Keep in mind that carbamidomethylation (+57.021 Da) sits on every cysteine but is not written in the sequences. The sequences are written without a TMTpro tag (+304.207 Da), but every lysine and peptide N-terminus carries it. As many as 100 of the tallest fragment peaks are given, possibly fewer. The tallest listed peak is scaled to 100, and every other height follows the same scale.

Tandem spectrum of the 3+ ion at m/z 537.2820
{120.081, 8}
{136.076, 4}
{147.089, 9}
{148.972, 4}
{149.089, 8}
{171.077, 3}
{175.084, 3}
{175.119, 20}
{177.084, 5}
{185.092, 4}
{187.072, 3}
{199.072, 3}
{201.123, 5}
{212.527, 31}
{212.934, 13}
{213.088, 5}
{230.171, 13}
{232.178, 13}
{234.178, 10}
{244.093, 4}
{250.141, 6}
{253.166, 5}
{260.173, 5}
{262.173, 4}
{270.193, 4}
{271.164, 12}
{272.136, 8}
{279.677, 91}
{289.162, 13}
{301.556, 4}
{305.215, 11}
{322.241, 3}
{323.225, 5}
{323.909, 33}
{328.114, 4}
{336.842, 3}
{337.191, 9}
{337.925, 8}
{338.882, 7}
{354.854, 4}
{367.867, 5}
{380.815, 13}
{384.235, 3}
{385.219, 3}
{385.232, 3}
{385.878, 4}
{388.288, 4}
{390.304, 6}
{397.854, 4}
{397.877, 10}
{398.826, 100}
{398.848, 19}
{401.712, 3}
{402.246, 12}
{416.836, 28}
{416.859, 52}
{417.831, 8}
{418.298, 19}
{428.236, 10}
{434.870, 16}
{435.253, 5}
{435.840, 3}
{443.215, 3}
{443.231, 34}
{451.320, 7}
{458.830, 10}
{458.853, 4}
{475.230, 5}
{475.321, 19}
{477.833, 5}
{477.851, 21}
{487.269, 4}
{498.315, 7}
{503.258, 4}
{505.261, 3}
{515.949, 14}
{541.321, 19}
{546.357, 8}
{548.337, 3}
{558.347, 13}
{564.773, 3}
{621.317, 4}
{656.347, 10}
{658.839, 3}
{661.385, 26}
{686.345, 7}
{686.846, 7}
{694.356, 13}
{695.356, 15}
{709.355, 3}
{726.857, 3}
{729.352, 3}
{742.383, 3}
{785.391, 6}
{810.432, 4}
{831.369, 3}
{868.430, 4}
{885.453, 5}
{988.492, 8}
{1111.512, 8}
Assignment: LGADM[Oxidation]EDLRNR
Probability correct: 99%
Formula: C59[13C]7H113N19[15N]2O23S; Calculated monoisotopic mass: 1608.8214 Da; Cleavages seen: 9 of 10; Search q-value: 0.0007; Observed mass: 1608.824 Da
Fragment assignments: y1 +R 175.119, y2 +N 289.162, y4 +LR 558.347, y4^2+ 279.677, y5^2+ +D 337.191, y6^2+ +E 401.712, y7^2+ +M[Oxidation] 475.230, b1 +L 418.298, b2 +G 475.321, b3 +A 546.357, b4 +D 661.385, y2-NH3 272.136, y3-NH3 428.236, y4-NH3 541.321, y4-NH3^2+ 271.164, y5-NH3 656.347, y6-NH3 785.391, y7-CH4SO 885.453, y7-CH4SO^2+ 443.231, b7-CH4SO 988.492, b10-H2O^2+ 709.355, a1 390.304, precursor-CH4SO^3+ 515.949, int GAD 244.093, int LRN 384.235, int DLR 385.219, cleaved tag 305.215

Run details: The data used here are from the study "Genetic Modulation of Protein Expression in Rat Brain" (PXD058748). Taxonomy: Rattus norvegicus. Recorded for this sample: material: whole brain. Cleaved with trypsin. Instrument and fragmentation method: Orbitrap Fusion, HCD.